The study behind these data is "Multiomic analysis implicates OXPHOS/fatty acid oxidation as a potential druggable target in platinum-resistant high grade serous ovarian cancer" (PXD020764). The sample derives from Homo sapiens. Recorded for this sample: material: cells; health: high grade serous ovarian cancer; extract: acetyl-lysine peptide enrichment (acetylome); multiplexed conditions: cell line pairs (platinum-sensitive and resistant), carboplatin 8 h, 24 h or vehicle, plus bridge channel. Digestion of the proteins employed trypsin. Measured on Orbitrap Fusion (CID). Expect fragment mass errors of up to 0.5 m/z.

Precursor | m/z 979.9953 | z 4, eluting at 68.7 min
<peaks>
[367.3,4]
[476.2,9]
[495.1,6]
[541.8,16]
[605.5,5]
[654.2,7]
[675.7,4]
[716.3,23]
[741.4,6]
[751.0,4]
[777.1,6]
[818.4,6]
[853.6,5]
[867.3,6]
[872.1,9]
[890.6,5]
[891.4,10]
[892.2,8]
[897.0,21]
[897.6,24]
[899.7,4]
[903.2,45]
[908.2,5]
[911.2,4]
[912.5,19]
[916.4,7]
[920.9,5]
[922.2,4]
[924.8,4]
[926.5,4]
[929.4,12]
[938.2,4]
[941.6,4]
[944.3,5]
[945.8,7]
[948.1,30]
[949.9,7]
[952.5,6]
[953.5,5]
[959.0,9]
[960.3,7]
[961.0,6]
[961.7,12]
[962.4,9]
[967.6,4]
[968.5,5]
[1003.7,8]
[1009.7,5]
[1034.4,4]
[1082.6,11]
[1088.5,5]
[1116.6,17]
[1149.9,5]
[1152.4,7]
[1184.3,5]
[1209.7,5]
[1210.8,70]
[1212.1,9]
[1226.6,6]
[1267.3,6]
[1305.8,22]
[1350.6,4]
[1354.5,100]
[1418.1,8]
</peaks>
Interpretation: (+229.16)-ISQSAPVK(+42.01)QPPPLAPQSPQGGVMGGSNSNQQQQM(+15.99)R, 70%; else (+229.16)-ISQSAPVK(+42.01)QPPPLAPQSPQGGVM(+15.99)GGSNSNQQQQMR, 20%
Protein's organism: Homo sapiens
Explained peaks under the best match: b8++ at 541.8, b5 at 716.3, y13++ at 741.4, b7 at 912.5, y18++ at 960.3, b8 at 1082.6, y21++ at 1116.6, b9 at 1210.8, y25++ at 1305.8, y12 at 1350.6, y26++ at 1354.5, y27++ at 1418.1